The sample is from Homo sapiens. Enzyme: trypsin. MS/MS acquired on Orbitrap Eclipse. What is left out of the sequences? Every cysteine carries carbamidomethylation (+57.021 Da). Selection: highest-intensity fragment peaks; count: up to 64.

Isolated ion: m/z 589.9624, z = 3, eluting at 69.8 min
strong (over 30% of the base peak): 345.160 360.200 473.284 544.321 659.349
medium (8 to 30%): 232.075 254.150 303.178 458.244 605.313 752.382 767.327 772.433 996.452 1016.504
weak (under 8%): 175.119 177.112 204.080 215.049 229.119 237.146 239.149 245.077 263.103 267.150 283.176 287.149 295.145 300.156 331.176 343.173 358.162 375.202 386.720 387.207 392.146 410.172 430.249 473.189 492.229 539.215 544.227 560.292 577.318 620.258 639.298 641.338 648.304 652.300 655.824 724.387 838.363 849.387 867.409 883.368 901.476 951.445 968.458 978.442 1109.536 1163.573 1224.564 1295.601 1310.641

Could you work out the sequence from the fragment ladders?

The neutral mass calculated from the precursor m/z 589.9624 and charge 3+ is 1766.865 Da.

For the y series, read from the C-terminus and start from water plus a proton (19.018):
y1 175.119: +156.101 = R
y(n) 303.178: +128.059 = a gap that may be Q, or A + G (this step gives no order)
y(n) 360.200: +57.022 = G
y(n) 473.284: +113.084 = L/I
y(n) 544.321: +71.037 = A
y(n) 659.349: +115.028 = D
y(n) 772.433: +113.084 = L/I
y(n) 901.476: +129.043 = E
y(n) 1016.504: +115.028 = D
y(n) 1163.573: +147.069 = F
y(n) 1310.641: +147.068 = F
MH+ - last y ion: 457.23 = unidentified residues

In the b series, reading runs from the N-terminus and begins at a proton (1.007):
b2 232.075: +231.068 = a gap that may be A + C(+57.02) (this step gives no order)
b3 345.160: +113.085 = L/I
b4 458.244: +113.084 = L/I
b5 605.313: +147.069 = F
b6 752.382: +147.069 = F
b7 867.409: +115.027 = D
b8 996.452: +129.043 = E
b9 1109.536: +113.084 = L/I
b10 1224.564: +115.028 = D
b11 1295.601: +71.037 = A

Combined: <231.068>LLFFDELDALG<128.059>R. These steps give only the mass of each gap. L = Leu or Ile.

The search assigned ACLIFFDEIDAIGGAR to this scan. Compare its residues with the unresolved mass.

- AC(+57.02): calculated 231.068, observed 231.068
- GA: calculated 128.059, observed 128.059
The whole peptide comes to 1766.866 Da, against 1766.865 measured.

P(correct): 0.99
Fragment assignments:
m/z 659.349: y7
m/z 360.200: y4
m/z 473.284: y5
m/z 544.321: y6
m/z 345.160: b3
m/z 996.452: b8
m/z 458.244: b4
m/z 772.433: y8
m/z 232.075: b2
m/z 605.313: b5
m/z 303.178: y3
m/z 752.382: b6
m/z 1016.504: y10
m/z 1295.601: b11
m/z 245.077: int. DE
m/z 867.409: b7
m/z 1224.564: b10
m/z 539.215: int. FFDE
m/z 901.476: y9
m/z 473.189: int. DEID
m/z 410.172: int. FFD
m/z 430.249: a4
m/z 392.146: int. FDE
m/z 237.146: y5(2+)
m/z 343.173: y4-NH3
m/z 577.318: a5
m/z 263.103: int. FD
m/z 229.119: int. ID
m/z 175.119: y1
m/z 267.150: int. FF-CO
m/z 1163.573: y11
m/z 358.162: int. DEI
m/z 300.156: int. IDA
m/z 1109.536: b9
m/z 387.207: int. CLI
m/z 386.720: y8(2+)
m/z 655.824: y12(2+)
m/z 968.458: a8
m/z 978.442: b8-H2O
m/z 295.145: int. FF
m/z 724.387: a6
m/z 204.080: a2
m/z 641.338: y7-H2O
m/z 1310.641: y12